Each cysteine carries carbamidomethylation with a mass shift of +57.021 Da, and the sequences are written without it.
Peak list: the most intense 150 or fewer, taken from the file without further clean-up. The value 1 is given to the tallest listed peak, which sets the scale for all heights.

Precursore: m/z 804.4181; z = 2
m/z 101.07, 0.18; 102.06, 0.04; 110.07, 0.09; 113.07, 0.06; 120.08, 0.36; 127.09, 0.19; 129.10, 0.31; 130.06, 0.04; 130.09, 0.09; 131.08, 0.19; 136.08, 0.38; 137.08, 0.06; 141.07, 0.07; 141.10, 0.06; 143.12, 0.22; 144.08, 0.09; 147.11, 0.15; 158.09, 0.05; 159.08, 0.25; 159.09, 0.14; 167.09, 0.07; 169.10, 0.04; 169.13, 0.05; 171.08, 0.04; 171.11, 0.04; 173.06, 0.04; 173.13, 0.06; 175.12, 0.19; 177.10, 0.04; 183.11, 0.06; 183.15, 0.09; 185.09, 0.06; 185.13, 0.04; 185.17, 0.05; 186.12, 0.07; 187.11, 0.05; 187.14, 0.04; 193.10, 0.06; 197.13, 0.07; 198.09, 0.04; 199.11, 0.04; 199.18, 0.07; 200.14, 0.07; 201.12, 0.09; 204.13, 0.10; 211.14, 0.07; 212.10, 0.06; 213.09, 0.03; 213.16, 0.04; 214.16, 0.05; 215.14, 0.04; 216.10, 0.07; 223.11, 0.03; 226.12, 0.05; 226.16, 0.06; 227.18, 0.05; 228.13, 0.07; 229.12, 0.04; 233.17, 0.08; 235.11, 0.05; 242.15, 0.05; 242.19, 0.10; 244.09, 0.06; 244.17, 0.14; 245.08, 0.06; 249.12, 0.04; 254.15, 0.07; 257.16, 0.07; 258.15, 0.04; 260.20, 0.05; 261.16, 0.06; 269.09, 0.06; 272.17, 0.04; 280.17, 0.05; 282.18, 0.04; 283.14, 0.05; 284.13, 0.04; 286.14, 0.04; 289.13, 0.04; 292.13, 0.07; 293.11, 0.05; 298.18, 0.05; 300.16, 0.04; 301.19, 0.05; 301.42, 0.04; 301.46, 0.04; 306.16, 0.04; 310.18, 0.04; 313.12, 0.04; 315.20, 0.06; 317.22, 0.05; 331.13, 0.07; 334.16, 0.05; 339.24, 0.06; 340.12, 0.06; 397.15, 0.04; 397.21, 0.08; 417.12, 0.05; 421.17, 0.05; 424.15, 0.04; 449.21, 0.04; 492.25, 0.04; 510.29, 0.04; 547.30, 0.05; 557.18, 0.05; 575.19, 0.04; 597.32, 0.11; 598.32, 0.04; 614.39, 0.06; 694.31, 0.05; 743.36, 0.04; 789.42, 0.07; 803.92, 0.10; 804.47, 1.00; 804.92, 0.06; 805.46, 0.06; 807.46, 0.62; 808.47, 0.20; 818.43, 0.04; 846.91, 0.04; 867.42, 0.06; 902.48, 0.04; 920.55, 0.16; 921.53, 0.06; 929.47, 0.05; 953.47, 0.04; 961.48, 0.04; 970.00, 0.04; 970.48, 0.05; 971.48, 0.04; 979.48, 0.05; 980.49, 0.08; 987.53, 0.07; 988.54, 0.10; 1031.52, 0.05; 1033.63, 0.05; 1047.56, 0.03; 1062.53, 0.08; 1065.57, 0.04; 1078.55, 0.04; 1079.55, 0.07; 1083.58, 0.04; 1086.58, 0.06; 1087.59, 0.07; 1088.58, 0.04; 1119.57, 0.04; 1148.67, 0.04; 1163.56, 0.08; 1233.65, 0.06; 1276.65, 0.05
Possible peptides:
1) SAGDEDLLPLSLSYK, probability 0.90
Modified residues: none
Calculated monoisotopic mass: 1606.8090 Da
Bond coverage: 12 of 14
Source protein: Diphosphomevalonate decarboxylase (MVD, F6ZMR1)
Position in protein: 109-123
Taxon: Equus caballus
Measured neutral mass: 1606.822 Da
What each peak is: 807.46 y7, 136.08 imm. Y, 129.10 y1-H2O, 159.08 b2, 808.47 y7 13C, 131.08 a2, 920.55 y8, 147.11 y1, 597.32 y5, 130.09 y1-NH3, 397.21 y3, 216.10 b3, 141.07 b2-H2O, 331.13 b4, 244.09 int. AGD, 137.08 imm. Y 13C, 557.18 b6-H2O, 298.18 int. PLS, 417.12 int. GDED, 1033.63 y9, 280.17 int. PLS-H2O, 510.29 y4, 102.06 imm. E, 198.09 b3-H2O, 310.18 y2, 1148.67 y10, 598.32 y5 13C, 313.12 b4-H2O, 575.19 b6

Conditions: Biological source: Equus caballus. Embryo samples concentrated on 10K Amicon filters, short SDS-PAGE, in-gel reduction, alkylation, LysC and trypsin digestion; nano-LC on a 50 cm C18 EasySpray column coupled to a Q Exactive HF-X, data-dependent acquisition, MaxQuant analysis. Experimental condition: material: embryo (conceptus). Proteolysis: trypsin. Fragmentation technique: HCD.